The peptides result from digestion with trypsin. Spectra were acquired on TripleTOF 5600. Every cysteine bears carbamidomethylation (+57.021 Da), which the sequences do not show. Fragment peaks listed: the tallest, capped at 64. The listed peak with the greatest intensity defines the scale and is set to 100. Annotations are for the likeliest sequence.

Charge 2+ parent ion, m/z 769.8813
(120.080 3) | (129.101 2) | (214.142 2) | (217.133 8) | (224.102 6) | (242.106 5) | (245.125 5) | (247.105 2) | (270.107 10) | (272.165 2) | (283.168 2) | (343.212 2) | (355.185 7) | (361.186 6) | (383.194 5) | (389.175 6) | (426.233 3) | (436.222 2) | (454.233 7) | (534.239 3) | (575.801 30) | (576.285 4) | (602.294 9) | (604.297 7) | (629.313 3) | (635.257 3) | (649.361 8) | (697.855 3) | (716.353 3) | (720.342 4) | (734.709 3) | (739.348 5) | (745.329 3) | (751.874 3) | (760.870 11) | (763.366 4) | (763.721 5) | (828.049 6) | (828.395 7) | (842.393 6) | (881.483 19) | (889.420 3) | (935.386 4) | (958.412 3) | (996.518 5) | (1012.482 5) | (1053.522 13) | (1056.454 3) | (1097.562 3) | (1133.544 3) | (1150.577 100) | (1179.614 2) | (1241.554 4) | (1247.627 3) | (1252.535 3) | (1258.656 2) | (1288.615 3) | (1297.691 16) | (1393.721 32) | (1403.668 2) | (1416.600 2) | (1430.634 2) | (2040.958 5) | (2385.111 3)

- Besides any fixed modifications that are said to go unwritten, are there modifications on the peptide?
  None.

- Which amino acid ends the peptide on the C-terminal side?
  That is arginine (R).

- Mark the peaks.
  343.212 → y3
881.483 → y8
996.518 → y9
1053.522 → y10
1150.577 → y11
575.801 → y11^2
697.855 → y13^2
389.175 → b4
842.393 → b9
454.233 → y4-18
1133.544 → y11-17
224.102 → b3-18
361.186 → a4
760.870 → precursor-18^2
217.133 → internal PF-28
245.125 → internal PF
270.107 → internal PGD
383.194 → internal PGDL
120.080 → imm(F)

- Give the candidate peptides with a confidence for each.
  GSPFPGDLAPQEAPR, confident, 99%